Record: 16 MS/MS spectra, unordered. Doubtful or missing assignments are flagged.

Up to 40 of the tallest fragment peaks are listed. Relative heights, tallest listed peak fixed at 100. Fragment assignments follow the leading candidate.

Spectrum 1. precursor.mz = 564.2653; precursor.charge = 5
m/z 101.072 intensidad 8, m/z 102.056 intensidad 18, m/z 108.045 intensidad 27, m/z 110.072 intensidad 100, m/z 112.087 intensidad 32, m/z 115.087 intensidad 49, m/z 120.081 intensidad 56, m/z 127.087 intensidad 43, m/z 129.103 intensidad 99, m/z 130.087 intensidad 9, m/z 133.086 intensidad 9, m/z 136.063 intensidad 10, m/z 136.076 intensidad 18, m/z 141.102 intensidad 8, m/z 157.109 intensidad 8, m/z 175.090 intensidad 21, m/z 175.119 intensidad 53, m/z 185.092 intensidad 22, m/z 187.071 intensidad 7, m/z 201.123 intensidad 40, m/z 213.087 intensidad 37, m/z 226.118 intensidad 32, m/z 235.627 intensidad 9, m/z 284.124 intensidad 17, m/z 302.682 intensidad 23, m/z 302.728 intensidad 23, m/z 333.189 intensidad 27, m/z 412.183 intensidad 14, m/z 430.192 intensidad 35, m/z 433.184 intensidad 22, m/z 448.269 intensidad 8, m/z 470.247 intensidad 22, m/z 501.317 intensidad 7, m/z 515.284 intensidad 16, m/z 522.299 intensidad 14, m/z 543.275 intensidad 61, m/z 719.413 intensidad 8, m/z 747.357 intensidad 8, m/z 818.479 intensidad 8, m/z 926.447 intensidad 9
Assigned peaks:
175.119: y1
333.189: y3
470.247: y4
235.627: y4++
747.357: y6
412.183: y10+++
187.071: b2
430.192: b4
543.275: b5
157.109: y1-H2O
926.447: y16-H3PO4++
515.284: a5
284.124: int PDA
101.072: imm. Q
102.056: imm. E
110.072: imm. H
112.087: imm. R-NH3
136.076: imm. Y
Candidates:
* ADKDIIPDAAIRHS(+79.97)QETENYHTGR | 0.50
* ADKDIIPDAAIRHSQET(+79.97)ENYHTGR | 0.40
The peaks do not settle the modification site.
Protein match: Uncharacterized protein (NCU07503, Q7SG39)
Taxon: Neurospora crassa
Observed mass: 2816.290 Da

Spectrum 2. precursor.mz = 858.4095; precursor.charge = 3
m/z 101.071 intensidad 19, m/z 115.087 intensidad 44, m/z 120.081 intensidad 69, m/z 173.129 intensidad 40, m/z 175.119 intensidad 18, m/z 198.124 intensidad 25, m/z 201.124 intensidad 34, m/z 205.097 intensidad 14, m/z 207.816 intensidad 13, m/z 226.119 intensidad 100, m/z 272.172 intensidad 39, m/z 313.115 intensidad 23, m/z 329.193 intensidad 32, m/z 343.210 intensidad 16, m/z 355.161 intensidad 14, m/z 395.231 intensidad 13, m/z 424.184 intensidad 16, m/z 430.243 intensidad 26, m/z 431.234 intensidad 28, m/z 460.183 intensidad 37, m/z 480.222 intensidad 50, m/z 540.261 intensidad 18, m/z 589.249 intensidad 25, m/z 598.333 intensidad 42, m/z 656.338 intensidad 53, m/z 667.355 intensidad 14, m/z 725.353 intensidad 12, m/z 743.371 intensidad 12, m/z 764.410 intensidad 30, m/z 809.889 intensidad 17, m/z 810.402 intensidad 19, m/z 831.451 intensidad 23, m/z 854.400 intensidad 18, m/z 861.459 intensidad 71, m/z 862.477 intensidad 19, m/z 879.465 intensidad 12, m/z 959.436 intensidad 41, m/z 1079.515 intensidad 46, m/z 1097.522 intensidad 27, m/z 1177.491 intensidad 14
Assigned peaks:
175.119: y1
272.172: y2
343.210: y3
430.243: y4
656.338: y6
1177.491: y10
589.249: y10++
725.353: y7-H3PO4
854.400: y8-H3PO4
1079.515: y10-H3PO4
540.261: y10-H3PO4++
355.161: int PQE
101.071: imm. Q
Candidates:
* APTITIDTTAVSPQPQES(+79.97)PESAPR | 0.90
Formula: C106H174N29O43P
Share of listed intensity explained: 27%
Protein match: Calcium-transporting ATPase (nca-2, Q1K6I5)
Taxon: Neurospora crassa
Observed mass: 2572.207 Da

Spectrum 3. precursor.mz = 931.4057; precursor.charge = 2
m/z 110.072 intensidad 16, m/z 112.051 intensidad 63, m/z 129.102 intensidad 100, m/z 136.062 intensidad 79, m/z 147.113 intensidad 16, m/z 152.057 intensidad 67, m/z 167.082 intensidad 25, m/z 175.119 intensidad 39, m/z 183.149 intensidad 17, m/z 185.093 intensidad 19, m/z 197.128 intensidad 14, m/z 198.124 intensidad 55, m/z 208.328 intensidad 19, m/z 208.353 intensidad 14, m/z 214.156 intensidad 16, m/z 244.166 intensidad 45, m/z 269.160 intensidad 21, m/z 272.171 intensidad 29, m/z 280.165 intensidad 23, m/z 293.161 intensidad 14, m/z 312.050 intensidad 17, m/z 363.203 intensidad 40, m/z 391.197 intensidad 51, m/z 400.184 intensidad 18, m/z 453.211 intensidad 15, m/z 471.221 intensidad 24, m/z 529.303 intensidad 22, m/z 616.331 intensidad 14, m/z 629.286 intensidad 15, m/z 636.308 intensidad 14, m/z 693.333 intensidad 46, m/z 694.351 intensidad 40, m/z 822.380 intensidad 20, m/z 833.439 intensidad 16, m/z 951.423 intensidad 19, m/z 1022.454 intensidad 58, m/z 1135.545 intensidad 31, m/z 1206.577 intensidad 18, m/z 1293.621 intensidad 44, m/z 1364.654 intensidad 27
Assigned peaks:
175.119: y1
636.308: y5
693.333: y6
822.380: y7
951.423: y8
1022.454: y9
1135.545: y10
1206.577: y11
1293.621: y12
1364.654: y13
400.184: b4-H3PO4
471.221: b5-H3PO4
629.286: b7-H3PO4
Candidates:
* S(+79.97)DSKASAIAEEGPNYSR | 0.65
* SDS(+79.97)KASAIAEEGPNYSR | 0.30
The peaks do not settle the modification site.
Protein match: AB hydrolase-1 domain-containing protein (NCU11287, A7UWH6)
Taxon: Neurospora crassa
Observed mass: 1860.797 Da

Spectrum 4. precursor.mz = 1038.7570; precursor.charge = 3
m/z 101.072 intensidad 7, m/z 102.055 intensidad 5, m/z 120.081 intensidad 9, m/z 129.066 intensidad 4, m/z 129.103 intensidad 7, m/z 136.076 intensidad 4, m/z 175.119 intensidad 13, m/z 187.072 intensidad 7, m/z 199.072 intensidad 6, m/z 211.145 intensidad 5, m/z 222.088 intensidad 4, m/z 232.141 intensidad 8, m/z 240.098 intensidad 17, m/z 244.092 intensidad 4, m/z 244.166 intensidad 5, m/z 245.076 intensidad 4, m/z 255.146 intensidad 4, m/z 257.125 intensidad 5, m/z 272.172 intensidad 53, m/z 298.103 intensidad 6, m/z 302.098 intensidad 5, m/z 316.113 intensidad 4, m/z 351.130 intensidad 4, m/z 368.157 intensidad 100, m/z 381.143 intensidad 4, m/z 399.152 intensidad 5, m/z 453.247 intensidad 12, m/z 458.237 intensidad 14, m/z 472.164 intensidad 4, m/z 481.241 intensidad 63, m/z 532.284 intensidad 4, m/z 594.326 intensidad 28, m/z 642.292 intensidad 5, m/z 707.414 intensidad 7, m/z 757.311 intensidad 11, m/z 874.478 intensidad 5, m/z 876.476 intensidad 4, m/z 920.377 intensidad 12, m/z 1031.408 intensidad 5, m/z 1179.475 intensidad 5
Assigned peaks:
175.119: y1
272.172: y2
458.237: y4
240.098: b2
368.157: b3
481.241: b4
594.326: b5
707.414: b6
255.146: y2-NH3
757.311: y7-H3PO4
920.377: y8-H3PO4
1179.475: y10-H3PO4
222.088: b2-H2O
351.130: b3-NH3
453.247: a4
129.066: int AG
187.072: int GE
244.092: int GGE
245.076: int ED
257.125: int QQ
298.103: int EDA-H2O
302.098: int GED
316.113: int EDA
399.152: int DGEP
101.072: imm. Q
102.055: imm. E
136.076: imm. Y
Candidates:
* (-17.03)-QQQLLLEAAGGEDGEDAEMQYDS(+79.97)DGEPR | 0.90
Formula: C124H189N34O56PS
Share of listed intensity explained: 85%
Protein match: C2H2 finger domain-containing protein (NCU04022, Q1K608)
Taxon: Neurospora crassa
Observed mass: 3113.249 Da

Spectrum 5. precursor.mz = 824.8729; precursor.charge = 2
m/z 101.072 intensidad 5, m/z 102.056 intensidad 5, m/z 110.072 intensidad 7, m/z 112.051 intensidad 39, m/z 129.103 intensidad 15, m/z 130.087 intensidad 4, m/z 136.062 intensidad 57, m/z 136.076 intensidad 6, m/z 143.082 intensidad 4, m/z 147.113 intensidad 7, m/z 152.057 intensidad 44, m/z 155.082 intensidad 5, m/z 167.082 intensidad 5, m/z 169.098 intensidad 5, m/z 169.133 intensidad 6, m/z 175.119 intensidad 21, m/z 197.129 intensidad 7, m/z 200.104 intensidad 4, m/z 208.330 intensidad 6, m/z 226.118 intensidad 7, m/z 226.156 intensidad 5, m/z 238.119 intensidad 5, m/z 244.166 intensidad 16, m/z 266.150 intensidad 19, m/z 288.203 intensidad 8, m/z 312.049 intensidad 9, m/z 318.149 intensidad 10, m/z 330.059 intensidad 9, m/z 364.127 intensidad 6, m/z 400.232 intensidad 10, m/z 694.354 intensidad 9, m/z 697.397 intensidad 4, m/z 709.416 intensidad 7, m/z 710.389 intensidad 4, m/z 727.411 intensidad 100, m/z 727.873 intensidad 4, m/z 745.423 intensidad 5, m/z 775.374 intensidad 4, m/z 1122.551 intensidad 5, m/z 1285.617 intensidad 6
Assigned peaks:
175.119: y1
400.232: y4
1122.551: y11
1285.617: y12
364.127: b3
167.082: b2-H3PO4
266.150: b3-H3PO4
101.072: imm. Q
136.076: imm. Y
Candidates:
* S(+79.97)PVYGTSYQSVPAGR | 0.90
Formula: C69H106N19O26P
Share of listed intensity explained: 17%
Protein match: DUF7892 domain-containing protein (NCU09807, Q7SDJ4)
Taxon: Neurospora crassa
Observed mass: 1647.731 Da

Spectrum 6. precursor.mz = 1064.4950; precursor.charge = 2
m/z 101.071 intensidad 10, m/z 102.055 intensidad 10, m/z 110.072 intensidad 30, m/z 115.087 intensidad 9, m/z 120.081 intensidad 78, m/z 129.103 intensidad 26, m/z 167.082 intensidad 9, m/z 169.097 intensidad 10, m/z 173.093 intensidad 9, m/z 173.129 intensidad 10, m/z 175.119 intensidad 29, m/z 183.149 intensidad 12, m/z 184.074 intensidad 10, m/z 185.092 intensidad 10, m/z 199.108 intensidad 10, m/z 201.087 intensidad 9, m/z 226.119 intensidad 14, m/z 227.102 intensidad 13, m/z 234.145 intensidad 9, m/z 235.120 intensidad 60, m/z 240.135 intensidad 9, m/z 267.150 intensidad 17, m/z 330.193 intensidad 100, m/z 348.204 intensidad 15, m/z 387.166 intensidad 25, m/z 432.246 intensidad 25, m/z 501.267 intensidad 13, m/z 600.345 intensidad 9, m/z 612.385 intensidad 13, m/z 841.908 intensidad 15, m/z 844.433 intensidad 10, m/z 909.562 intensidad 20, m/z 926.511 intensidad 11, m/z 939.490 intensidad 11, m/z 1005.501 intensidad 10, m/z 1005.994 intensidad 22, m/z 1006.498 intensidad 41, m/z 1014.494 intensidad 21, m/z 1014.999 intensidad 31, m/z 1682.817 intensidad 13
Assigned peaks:
234.145: y2
432.246: y4
235.120: b2
348.204: b3
129.103: y1-H2O
501.267: y5-H3PO4
600.345: y6-H3PO4
1682.817: y17-H3PO4
841.908: y17-H3PO4++
330.193: b3-H2O
167.082: int PS-H2O
185.092: int PS
199.108: int PT
101.071: imm. Q
102.055: imm. E
110.072: imm. H
120.081: imm. F
Candidates:
* HPLPSAGESHAFQAVS(+79.97)PTSK | 0.85
Formula: C90H139N26O32P
Share of listed intensity explained: 55%
Protein match: FKH1 (NCU00019, Q7RY86)
Taxon: Neurospora crassa
Observed mass: 2126.975 Da

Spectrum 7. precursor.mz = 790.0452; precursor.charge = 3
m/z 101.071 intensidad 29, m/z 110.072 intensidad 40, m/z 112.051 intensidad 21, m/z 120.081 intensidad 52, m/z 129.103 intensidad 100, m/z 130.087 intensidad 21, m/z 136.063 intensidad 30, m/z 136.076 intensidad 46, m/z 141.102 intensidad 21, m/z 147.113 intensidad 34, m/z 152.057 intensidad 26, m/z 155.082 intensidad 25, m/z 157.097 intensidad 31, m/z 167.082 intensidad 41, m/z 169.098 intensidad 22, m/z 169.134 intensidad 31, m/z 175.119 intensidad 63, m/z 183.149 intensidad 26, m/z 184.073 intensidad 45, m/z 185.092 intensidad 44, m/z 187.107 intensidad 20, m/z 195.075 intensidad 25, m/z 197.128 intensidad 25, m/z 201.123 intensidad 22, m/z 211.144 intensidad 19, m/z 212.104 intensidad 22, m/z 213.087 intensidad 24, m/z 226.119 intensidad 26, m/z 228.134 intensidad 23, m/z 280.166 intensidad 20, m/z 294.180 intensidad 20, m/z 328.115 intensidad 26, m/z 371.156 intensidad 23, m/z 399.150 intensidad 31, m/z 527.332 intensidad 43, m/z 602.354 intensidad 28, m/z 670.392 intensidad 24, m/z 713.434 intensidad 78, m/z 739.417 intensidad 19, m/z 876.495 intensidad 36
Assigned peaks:
175.119: y1
713.434: y7
155.082: b2-H3PO4
371.156: b4-H3PO4
101.071: imm. Q
Candidates:
* AT(+79.97)TDAAMTLEEGQQKPTGILGR | 0.25
* ATTDAAMT(+79.97)LEEGQQKPTGILGR | 0.20
* ATT(+79.97)DAAMTLEEGQQKPTGILGR | 0.10
The peaks do not settle the modification site.
Observed mass: 2367.114 Da

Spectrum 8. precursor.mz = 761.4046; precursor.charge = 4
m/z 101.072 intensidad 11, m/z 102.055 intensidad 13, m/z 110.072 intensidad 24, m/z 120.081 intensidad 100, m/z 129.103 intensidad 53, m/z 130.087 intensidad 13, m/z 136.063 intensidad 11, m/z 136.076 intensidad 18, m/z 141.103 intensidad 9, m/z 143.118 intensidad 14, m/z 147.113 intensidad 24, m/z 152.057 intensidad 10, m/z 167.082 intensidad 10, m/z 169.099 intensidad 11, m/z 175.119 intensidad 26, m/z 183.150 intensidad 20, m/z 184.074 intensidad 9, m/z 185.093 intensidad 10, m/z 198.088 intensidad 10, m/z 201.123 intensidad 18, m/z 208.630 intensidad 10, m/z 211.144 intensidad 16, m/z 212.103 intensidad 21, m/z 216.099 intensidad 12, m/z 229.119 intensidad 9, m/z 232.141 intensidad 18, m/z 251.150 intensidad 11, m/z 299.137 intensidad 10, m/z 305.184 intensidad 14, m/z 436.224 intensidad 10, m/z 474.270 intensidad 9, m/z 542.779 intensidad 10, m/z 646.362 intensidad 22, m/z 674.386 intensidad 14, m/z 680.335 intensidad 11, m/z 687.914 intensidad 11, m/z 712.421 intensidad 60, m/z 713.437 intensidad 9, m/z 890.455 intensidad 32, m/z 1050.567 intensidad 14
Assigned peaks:
147.113: y1
305.184: y3
436.224: y4
646.362: y6
687.914: b13++
129.103: y1-H2O
130.087: y1-NH3
201.123: y2-NH3
542.779: y11-H3PO4++
211.144: b2-NH3
101.072: imm. Q
Candidates:
* VKRPIPLGIQTNGINTASPNSAS(+79.97)PLMSAK | 0.40
* VKRPIPLGIQTNGINTASPNS(+79.97)ASPLMSAK | 0.10
* VKRPIPLGIQTNGINTAS(+79.97)PNSASPLMSAK | 0.05
The peaks do not settle the modification site.
Observed mass: 3041.589 Da

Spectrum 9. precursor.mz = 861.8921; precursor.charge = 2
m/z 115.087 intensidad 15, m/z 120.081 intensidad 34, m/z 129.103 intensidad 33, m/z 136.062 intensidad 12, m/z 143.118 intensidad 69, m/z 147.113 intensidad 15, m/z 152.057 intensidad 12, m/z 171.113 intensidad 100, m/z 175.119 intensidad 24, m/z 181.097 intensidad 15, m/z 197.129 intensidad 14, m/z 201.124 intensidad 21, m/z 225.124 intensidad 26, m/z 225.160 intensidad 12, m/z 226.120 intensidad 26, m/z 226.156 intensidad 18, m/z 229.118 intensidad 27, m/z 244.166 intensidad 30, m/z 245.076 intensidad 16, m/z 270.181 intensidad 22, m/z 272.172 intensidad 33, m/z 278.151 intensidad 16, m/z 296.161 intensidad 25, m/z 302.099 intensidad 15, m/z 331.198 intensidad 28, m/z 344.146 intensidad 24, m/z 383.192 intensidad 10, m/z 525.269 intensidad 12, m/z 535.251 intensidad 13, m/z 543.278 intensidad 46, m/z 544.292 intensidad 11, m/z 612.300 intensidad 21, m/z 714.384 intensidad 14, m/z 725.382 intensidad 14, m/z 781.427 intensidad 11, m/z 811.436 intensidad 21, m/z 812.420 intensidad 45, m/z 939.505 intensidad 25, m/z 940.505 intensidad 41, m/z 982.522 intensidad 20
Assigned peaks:
147.113: y1
244.166: y2
331.198: y3
543.278: y5
171.113: b2
270.181: b3
129.103: y1-H2O
226.156: y2-H2O
525.269: y5-H2O
612.300: y6-H3PO4
725.382: y7-H3PO4
812.420: y8-H3PO4
982.522: y10-H3PO4
143.118: a2
201.124: int IS
229.118: int VE
245.076: int ED
302.099: int DEG
344.146: int VED
Candidates:
* AVVEDEGISLS(+79.97)PDSPK | 0.99
Formula: C70H116N17O31P
Share of listed intensity explained: 58%
Protein match: AMP-activated protein kinase glycogen-binding domain-containing protein (NCU06247, Q7SBR0)
Taxon: Neurospora crassa
Observed mass: 1721.770 Da

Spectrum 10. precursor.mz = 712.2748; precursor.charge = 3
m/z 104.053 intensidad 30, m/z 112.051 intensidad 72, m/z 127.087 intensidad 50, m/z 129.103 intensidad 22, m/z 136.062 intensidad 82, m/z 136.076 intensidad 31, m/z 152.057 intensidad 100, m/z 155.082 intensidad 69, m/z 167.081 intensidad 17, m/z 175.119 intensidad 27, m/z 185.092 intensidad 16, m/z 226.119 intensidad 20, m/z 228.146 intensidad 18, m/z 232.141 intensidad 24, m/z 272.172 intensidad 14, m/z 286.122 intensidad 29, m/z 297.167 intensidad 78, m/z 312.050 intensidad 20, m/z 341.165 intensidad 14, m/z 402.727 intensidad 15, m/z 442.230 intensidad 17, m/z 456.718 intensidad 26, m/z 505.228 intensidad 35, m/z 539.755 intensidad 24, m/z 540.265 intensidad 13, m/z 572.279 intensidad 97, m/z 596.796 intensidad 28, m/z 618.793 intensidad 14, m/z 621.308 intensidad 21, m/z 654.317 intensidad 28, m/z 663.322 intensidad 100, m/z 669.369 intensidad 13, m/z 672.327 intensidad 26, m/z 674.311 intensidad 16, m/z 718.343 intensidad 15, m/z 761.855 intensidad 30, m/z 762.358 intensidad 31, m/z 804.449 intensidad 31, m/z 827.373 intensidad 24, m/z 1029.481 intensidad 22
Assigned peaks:
175.119: y1
155.082: b2
286.122: b3
456.718: y8-H3PO4++
127.087: a2
104.053: imm. M
Candidates:
* GPMMSAQSAPS(+79.97)PNGS(+79.97)DRER | 0.35
* GPMMS(+79.97)AQSAPSPNGS(+79.97)DRER | 0.05
* GPMMSAQS(+79.97)APSPNGS(+79.97)DRER | 0.05
The peaks do not settle the modification site.
Observed mass: 2133.803 Da

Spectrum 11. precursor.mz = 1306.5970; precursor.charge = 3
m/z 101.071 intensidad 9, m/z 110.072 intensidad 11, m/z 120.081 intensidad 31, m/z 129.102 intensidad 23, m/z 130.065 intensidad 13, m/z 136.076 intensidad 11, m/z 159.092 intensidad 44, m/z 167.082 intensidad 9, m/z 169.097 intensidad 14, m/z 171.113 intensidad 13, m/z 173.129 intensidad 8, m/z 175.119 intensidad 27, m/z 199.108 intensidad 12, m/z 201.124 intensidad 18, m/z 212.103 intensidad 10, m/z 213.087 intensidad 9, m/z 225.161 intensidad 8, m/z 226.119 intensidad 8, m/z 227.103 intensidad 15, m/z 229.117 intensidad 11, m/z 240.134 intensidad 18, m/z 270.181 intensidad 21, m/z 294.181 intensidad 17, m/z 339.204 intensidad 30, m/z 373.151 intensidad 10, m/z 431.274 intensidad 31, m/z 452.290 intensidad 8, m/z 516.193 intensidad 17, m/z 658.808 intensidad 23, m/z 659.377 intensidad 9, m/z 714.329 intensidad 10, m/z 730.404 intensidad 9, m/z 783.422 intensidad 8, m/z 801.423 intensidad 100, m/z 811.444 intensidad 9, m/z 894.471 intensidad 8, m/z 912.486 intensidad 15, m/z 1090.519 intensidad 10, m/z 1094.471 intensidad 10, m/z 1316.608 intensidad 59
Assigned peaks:
175.119: y1
431.274: y3
801.423: y7
1090.519: y10
1316.608: y12
658.808: y12++
171.113: b2
270.181: b3
714.329: y13-NH3++
452.290: b5-H3PO4
912.486: b9-H3PO4
199.108: int TP
201.124: int LD-CO
212.103: int PN
213.087: int PD
226.119: int QP
227.103: int PE
229.117: int LD
339.204: int LQP
373.151: int DWA
516.193: int PESSD
101.071: imm. Q
120.081: imm. F
136.076: imm. Y
159.092: imm. W
Candidates:
* LGVLS(+79.97)PDFTPNYTNEFLDWALQPESSDPTGDQKR | 0.65
* LGVLSPDFT(+79.97)PNYTNEFLDWALQPESSDPTGDQKR | 0.15
The peaks do not settle the modification site.
Observed mass: 3916.769 Da

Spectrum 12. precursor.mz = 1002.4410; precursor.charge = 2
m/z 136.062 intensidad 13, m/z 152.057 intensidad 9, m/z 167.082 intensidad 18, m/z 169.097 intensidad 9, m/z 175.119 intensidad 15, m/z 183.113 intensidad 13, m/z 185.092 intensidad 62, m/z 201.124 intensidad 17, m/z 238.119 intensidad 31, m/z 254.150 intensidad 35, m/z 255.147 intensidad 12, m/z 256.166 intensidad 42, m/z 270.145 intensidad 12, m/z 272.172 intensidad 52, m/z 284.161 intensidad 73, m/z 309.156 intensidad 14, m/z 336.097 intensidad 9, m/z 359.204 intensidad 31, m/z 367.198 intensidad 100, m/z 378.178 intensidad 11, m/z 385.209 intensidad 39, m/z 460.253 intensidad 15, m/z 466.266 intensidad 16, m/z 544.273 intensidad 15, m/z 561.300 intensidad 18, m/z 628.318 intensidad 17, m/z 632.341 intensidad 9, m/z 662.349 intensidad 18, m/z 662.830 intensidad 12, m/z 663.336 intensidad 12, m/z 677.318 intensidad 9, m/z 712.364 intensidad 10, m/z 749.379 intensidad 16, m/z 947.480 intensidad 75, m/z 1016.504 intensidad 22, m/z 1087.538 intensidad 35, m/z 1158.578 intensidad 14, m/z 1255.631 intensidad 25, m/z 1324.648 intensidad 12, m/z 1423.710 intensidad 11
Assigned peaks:
175.119: y1
272.172: y2
359.204: y3
460.253: y4
561.300: y5
662.349: y6
749.379: y7
947.480: y9
185.092: b2
284.161: b3
385.209: b4
255.147: y2-NH3
544.273: y5-NH3
1016.504: y10-H3PO4
1087.538: y11-H3PO4
1158.578: y12-H3PO4
1255.631: y13-H3PO4
628.318: y13-H3PO4++
167.082: b2-H2O
367.198: b4-H2O
466.266: b5-H2O
256.166: a3
169.097: int PA
183.113: int VT-H2O
201.124: int VT
336.097: int S(+79.97)PA
Candidates:
* (+42.01)-AAVTVS(+79.97)PAAS(+79.97)PTSTTTSPR | 0.99
Formula: C77H132N22O36P2
Share of listed intensity explained: 80%
Protein match: Chitin synthase activator (NCU09322, V5IRJ9)
Taxon: Neurospora crassa
Observed mass: 2002.867 Da

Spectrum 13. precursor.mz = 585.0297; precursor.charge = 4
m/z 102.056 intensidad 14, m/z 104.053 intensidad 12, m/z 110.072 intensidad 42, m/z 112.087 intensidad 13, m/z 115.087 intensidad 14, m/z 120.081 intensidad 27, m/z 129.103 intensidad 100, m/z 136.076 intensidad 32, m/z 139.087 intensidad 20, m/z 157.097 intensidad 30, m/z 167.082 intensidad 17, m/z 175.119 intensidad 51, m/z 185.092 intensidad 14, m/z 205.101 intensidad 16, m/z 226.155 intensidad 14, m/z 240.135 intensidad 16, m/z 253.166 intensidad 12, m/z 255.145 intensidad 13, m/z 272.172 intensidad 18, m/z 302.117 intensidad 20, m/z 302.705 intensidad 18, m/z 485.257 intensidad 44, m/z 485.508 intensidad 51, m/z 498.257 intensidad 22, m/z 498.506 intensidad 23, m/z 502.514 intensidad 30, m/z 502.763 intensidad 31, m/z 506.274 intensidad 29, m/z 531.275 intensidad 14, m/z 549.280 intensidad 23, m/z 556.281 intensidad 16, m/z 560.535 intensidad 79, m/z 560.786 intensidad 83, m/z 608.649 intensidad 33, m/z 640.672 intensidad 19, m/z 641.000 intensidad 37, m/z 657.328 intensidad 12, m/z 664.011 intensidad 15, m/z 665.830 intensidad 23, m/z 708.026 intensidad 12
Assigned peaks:
175.119: y1
272.172: y2
549.280: y4
531.275: y8++
665.830: y11++
485.257: y16++++
255.145: y2-NH3
302.117: b3-H3PO4
205.101: a2
560.535: p-H3PO4++++
104.053: imm. M
112.087: imm. R-NH3
136.076: imm. Y
485.508: y16++++ iso1
560.786: p-H3PO4++++ iso1
Candidates:
* TMS(+79.97)PPTRRPGDRDQLYNPR | 0.80
* T(+79.97)MSPPTRRPGDRDQLYNPR | 0.10
The peaks do not settle the modification site.
Protein match: Uncharacterized protein (NCU06515, Q7S878)
Taxon: Neurospora crassa
Observed mass: 2336.090 Da

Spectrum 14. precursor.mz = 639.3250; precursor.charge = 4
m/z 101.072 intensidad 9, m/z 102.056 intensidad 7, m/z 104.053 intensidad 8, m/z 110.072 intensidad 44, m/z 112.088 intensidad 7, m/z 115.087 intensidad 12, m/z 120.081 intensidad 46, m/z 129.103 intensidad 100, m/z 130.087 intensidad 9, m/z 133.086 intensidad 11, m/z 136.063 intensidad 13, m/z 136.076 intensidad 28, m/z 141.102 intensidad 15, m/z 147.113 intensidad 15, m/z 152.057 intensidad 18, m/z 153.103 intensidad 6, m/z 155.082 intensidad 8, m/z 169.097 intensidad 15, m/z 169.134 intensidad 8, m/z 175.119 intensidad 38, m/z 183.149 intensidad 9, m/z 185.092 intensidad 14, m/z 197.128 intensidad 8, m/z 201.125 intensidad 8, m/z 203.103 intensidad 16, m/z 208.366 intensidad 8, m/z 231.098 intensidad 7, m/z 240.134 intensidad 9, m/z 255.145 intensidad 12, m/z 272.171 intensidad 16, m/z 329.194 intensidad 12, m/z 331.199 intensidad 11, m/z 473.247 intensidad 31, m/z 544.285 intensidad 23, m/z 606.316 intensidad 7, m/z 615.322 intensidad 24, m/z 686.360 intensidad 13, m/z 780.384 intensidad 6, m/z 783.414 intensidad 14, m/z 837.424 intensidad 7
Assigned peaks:
175.119: y1
272.171: y2
473.247: y5
544.285: y6
615.322: y7
686.360: y8
783.414: y9
255.145: y2-NH3
101.072: a1
240.134: int PAA
102.056: imm. E
110.072: imm. H
112.088: imm. R-NH3
136.076: imm. Y
Candidates:
* QHSPVKPS(+79.97)PLKSEIYPAAAGGSPR | 0.35
* QHS(+79.97)PVKPSPLKSEIYPAAAGGSPR | 0.30
* QHSPVKPSPLKSEIY(+79.97)PAAAGGSPR | 0.10
* QHSPVKPSPLKS(+79.97)EIYPAAAGGSPR | 0.10
The peaks do not settle the modification site.
Protein match: Nuclear rim protein 1 (NCU04386, Q7RZ86)
Taxon: Neurospora crassa
Observed mass: 2553.271 Da

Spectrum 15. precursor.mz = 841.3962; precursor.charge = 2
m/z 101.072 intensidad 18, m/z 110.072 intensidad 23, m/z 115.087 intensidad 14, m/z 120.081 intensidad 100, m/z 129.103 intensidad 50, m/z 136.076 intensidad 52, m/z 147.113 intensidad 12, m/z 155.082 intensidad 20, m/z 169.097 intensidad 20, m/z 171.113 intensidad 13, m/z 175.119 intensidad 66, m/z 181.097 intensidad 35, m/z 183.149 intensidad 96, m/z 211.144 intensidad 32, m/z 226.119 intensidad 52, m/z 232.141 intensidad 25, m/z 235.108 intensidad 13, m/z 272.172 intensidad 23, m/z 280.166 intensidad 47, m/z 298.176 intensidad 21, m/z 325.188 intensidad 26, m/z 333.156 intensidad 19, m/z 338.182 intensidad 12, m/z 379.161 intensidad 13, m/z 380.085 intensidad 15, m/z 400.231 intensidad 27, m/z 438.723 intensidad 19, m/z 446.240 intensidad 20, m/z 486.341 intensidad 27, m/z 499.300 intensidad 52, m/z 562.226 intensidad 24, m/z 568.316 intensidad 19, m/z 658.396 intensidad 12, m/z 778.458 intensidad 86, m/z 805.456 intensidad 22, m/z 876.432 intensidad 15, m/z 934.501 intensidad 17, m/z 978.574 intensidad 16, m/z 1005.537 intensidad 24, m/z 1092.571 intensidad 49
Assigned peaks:
175.119: y1
486.341: y4
805.456: y7
934.501: y8
1005.537: y9
1092.571: y10
380.085: b3
379.161: b4-H3PO4
280.166: int PIS-H2O
298.176: int PIS
101.072: imm. Q
120.081: imm. F
Candidates:
* (-17.03)-QST(+79.97)PISAEFGDLVVR | 0.65
* (-17.03)-QS(+79.97)TPISAEFGDLVVR | 0.35
The peaks do not settle the modification site.
Protein match: Aspartate-semialdehyde dehydrogenase (hom-1, Q7SF95)
Taxon: Neurospora crassa
Observed mass: 1680.778 Da

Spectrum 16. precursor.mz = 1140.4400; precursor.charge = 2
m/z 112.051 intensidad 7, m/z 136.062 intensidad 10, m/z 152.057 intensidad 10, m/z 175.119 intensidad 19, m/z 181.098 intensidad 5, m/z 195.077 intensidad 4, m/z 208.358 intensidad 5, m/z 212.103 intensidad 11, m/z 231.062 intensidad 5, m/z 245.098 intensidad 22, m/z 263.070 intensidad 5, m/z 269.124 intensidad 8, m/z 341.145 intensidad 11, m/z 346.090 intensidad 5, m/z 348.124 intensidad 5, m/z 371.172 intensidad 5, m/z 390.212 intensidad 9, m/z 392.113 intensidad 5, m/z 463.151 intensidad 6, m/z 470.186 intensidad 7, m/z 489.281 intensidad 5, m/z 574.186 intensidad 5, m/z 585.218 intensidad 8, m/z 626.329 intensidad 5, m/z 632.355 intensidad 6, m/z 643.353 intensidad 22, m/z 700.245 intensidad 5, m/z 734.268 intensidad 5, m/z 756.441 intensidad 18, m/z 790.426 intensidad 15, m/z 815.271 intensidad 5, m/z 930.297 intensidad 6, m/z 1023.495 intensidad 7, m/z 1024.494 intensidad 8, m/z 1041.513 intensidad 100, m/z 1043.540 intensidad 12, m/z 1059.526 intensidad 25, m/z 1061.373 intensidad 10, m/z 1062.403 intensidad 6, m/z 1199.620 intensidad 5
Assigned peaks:
1061.373: y9
348.124: b3
463.151: b4
734.268: b7
574.186: b5-H2O
Candidates:
* AEM(+15.99)DEAAQM(+15.99)PLPNEEDDDDL | 0.60
Observed mass: 2278.865 Da

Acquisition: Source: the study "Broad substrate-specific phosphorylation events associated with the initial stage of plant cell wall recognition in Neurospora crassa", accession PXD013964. The sample under study is from Neurospora crassa. Proteolysis was carried out with trypsin. Instrument = Q Exactive.